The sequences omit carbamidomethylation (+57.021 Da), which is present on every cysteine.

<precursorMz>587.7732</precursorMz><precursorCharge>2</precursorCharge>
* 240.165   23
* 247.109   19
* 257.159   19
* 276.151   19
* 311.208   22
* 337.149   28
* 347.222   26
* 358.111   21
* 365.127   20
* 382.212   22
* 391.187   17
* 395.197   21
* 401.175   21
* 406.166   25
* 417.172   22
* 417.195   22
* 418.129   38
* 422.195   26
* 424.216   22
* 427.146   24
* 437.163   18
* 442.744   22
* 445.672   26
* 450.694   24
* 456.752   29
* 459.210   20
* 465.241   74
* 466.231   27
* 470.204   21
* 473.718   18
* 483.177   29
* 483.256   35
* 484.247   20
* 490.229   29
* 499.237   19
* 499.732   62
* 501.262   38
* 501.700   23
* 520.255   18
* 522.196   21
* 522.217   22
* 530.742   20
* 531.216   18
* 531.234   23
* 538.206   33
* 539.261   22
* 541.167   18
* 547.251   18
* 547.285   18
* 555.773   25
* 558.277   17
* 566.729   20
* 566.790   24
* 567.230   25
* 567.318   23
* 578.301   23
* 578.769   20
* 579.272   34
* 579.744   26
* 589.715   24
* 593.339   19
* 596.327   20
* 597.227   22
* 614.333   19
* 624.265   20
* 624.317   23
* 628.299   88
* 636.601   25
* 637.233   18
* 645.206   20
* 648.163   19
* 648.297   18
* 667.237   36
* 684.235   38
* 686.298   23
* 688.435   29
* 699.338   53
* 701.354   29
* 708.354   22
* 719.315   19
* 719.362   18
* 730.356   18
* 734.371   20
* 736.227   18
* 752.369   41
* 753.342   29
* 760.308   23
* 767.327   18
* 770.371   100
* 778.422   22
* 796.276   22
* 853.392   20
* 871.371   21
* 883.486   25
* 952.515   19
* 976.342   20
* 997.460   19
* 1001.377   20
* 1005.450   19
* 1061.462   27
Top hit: LGSM[Oxidation]AAYGFNK (99%)
Mods: oxidation on M4 | Molecular formula: C52H79N13O16S | Calculated monoisotopic mass: 1173.5488 Da | Error: -14.5 ppm | Order not fixed by the main ion series: G2-S3, F9-K11
Annotation: y3-NH3 391.19; y8-NH3²⁺ 450.69; y8²⁺ 459.21; y4 465.24; y10-CH4SO²⁺ 499.24; y10²⁺ 531.23; b6 547.25; prec-CH4SO²⁺ 555.77; prec-H2O²⁺ 578.77; prec-NH3²⁺ 579.27; y5 628.30; y6 699.34; y7-NH3 753.34; b8 767.33; y7 770.37; y10-CH4SO 997.46; y10 1061.46

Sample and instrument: The sample: organism: Macaca fascicularis; material: sperm. Proteins were subjected to digestion with trypsin. MS instrument: timsTOF Pro.